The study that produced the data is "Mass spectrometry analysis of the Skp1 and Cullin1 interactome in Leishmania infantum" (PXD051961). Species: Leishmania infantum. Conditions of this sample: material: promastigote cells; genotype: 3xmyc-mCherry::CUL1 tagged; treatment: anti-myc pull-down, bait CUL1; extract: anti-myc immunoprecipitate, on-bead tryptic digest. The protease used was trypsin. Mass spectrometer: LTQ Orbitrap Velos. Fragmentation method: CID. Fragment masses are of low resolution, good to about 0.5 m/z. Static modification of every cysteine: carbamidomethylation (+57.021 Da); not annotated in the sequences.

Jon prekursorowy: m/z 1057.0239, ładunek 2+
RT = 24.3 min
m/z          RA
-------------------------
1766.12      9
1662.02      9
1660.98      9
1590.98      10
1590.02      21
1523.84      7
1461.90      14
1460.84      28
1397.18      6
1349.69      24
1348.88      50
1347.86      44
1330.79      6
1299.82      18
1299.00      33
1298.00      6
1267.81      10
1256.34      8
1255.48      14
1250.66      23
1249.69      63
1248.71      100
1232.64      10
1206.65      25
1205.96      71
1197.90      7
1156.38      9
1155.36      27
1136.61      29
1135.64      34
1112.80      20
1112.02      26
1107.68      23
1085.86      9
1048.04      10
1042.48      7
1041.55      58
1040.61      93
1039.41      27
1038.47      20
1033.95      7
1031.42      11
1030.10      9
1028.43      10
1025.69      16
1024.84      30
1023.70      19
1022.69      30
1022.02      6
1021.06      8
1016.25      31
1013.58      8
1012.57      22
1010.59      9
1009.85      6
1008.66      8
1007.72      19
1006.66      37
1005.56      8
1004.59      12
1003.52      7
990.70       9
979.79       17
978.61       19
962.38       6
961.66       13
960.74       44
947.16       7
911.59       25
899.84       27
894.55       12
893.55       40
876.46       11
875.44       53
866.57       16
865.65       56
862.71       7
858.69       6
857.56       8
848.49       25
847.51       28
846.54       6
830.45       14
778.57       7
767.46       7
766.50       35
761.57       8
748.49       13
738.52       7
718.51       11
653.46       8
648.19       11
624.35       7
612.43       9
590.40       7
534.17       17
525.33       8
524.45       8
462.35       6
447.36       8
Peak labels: y4 at 462.35, b5 at 524.45, y5 at 590.40, b6 at 653.46, y6 at 718.51, a7 at 738.52, b7-H2O at 748.49, b7 at 766.50, b7 13C at 767.46, y7 at 846.54, b8-H2O at 847.51, b8 at 865.65, b8 13C at 866.57, y15^2+ at 899.84, b9 at 978.61, y8 at 1006.66, y8 13C at 1007.72, prec-H2O^2+ at 1048.04, b10 at 1107.68, y9 at 1135.64, y9 13C at 1136.61, y10 at 1248.71, y10 13C at 1249.69, b11 at 1267.81, y11-NH3 at 1330.79, y11 at 1347.86, y12 at 1460.84, y12 13C at 1461.90, b13 at 1523.84, y13 at 1590.02, y13 13C at 1590.98, y14 at 1660.98, y14 13C at 1662.02
Match: SLDHAELVLECQQQLSSR (99%)
Modifications: only the fixed ones
Monoisotopic mass: 2112.0270 Da
Precursor error: +3.0 ppm
Share of listed intensity explained: 37%
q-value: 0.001
Protein: Cullin-like_protein-like_protein (LINF_240029100, A0A6L0XQK8)
Taxon: Leishmania infantum
Precursor neutral mass: 2112.033 Da